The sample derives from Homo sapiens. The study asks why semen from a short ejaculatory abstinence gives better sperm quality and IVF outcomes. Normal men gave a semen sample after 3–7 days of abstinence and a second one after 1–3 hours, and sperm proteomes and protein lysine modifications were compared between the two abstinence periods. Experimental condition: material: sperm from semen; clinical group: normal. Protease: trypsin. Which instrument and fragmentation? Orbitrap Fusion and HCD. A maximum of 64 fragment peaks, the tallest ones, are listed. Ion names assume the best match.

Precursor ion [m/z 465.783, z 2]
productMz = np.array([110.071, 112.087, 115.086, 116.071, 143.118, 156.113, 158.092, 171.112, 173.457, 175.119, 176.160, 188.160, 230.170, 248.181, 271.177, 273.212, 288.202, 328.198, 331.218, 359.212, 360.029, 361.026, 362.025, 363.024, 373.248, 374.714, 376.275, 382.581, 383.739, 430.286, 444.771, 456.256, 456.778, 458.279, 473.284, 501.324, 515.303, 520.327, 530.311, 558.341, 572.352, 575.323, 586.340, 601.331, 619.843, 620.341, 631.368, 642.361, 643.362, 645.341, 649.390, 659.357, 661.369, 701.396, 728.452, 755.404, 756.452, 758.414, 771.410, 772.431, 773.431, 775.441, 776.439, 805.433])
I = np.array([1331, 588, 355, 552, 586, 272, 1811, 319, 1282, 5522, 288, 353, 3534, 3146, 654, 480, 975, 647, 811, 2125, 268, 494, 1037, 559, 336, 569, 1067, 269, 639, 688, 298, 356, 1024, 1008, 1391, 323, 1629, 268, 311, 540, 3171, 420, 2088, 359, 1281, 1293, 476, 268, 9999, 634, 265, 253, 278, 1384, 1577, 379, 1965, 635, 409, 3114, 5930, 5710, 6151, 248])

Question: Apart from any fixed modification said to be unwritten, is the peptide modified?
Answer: Yes, specifically a TMT 6/10/11-plex tag on the N-terminus.

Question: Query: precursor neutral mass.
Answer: It comes to 929.551 Da, via (m/z − 1.00728) × 2.

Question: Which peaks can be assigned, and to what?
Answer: immonium R-NH3 (112.09); GI-CO internal (143.12); y1-NH3 (158.09); GI internal (171.11); y1 (175.12); intact tag (230.17); y2-NH3 (271.18); y2 (288.20); y3-NH3 (328.20); a1 (331.22); b1 (359.21); a2 (430.29); y5-NH3 (456.26); p-H2O²⁺ (456.78); b2 (458.28); y5 (473.28); b3 (515.30); a4 (558.34); y6 (572.35); b4 (586.34); b5 (643.36); a6 (728.45); b6 (756.45)

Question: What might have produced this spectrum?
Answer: (+229.16)-EVGAGIR, probability 99%

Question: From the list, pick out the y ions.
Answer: y1, y2, y5 and y6.